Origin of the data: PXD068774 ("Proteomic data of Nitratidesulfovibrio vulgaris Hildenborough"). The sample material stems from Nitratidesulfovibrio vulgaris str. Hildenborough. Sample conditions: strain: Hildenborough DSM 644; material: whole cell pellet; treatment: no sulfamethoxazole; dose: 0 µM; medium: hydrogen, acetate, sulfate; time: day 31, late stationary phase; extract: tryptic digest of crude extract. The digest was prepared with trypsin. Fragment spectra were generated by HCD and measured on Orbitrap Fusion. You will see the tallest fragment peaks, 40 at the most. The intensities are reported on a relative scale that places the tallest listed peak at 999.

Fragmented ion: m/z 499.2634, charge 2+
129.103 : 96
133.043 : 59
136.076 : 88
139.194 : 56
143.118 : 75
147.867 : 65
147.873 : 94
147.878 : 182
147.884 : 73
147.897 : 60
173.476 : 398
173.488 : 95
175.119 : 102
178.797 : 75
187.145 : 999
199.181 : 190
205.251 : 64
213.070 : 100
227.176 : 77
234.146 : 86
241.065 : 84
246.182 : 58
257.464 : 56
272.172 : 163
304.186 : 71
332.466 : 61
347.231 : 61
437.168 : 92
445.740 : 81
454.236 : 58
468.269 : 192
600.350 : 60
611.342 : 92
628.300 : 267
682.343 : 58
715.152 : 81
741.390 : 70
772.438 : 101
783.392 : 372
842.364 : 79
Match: TLGDTYLSK (confidence 99%)
Calculated monoisotopic mass: 996.5128 Da
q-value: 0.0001
Protein's organism: Nitratidesulfovibrio vulgaris
Stretches of unproven order: T1-L2, G3-D4, T5-Y6, S8-K9
Assigned peaks: 129.103 y1-H2O | 136.076 Imm-Y | 187.145 a2 | 234.146 y2 | 347.231 y3 | 437.168 GDTY internal | 611.342 y5 | 783.392 y7